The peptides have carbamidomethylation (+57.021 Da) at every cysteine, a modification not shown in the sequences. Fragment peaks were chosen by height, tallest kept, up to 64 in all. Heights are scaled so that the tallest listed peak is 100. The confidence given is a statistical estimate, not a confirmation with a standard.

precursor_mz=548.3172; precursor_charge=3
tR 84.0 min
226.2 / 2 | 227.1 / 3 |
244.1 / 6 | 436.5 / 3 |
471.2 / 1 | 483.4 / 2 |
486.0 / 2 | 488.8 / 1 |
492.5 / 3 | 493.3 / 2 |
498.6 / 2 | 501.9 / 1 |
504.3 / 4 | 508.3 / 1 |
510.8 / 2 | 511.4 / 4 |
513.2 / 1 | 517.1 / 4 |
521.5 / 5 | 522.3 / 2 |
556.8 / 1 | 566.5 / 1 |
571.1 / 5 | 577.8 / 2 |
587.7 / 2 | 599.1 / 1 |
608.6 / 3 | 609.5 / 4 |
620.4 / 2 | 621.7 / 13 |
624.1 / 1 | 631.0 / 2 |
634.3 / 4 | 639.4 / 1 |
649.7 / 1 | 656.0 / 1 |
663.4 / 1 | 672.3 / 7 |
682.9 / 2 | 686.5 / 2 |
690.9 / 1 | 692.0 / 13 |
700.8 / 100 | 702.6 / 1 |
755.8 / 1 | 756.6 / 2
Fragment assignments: {"436.5": "y8(2+)", "521.5": "y10(2+) +AV", "571.1": "y11(2+) +V", "621.7": "y12(2+) +T", "700.8": "y14(2+) +GT", "244.1": "b2 +DQ", "227.1": "b2-17"}
Candidates: {"DQGTTVAVGKVVKILD": "99%"}
Modified residues: none
Molecular formula: C72H127N19O24
Precursor error: -0.2 ppm
Share of listed intensity explained: 60%
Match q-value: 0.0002
Precursor neutral mass: 1641.930 Da

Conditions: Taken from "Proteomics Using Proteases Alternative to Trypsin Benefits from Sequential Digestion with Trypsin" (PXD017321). Material from Schizosaccharomyces pombe OY26 was analysed. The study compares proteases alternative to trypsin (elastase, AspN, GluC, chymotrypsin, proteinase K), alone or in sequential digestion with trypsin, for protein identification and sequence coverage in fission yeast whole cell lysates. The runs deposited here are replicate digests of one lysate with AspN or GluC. Experimental condition: strain: oy26; material: whole cell lysate; extract: in-gel digest with AspN. Digested with Asp-N. Spectra were acquired by CID fragmentation; the instrument was LTQ Orbitrap Elite. Low-resolution MS/MS; allow 0.5 m/z on fragment masses.